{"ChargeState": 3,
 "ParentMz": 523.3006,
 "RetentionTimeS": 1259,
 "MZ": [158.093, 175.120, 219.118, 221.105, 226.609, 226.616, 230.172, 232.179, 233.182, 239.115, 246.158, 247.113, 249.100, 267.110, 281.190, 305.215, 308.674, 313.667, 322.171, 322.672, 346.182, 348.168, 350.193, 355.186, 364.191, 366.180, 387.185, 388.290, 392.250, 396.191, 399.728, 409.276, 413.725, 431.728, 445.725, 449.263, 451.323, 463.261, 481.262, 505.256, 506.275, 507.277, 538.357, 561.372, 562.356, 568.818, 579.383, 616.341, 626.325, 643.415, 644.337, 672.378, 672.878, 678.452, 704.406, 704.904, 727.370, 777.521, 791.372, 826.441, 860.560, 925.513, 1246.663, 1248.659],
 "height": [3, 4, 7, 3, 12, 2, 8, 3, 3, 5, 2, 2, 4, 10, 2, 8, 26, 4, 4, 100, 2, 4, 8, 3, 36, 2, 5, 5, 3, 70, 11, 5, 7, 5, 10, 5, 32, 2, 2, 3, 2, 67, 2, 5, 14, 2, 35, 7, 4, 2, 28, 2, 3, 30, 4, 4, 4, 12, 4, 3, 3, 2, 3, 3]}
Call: (tmtpro)-SDHM(ox)VVQK(tmtpro)
Confidence: 0.99
Elemental formula: C55[13C]14H116N14[15N]4O20S
Calculated monoisotopic mass: 1566.8685 Da
Precursor error: +7.3 ppm
Explained intensity: 68%
Cleavages seen: 7 of 7
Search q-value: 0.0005
Protein: AP-3 complex subunit beta-2 (Ap3b2, Q9JME5)
Protein's organism: Mus musculus
Residues whose order the peaks leave open: none
Peak identities:
219.118 → int. M(ox)V-28
247.113 → int. M(ox)V
305.215 → whole tag
313.667 → b3-18^2
322.672 → b3^2
346.182 → int. M(ox)VV
387.185 → b4-18^2
392.250 → b1
396.191 → b4^2
445.725 → b5^2
451.323 → y1
507.277 → b2
561.372 → y2-18
562.356 → y2-17
579.383 → y2
616.341 → a3
626.325 → b3-18
644.337 → b3
678.452 → y3
727.370 → b4-64
777.521 → y4
791.372 → b4
826.441 → b5-64
860.560 → y5-64
925.513 → b6-64

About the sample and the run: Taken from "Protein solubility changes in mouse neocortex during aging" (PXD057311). The sample was prepared from Mus musculus. Sample conditions: run type: fraction series; material: neocortex; fraction: basic pH fraction 64. The digest was prepared with trypsin. Fragmentation by HCD; spectra measured on Orbitrap Exploris 480.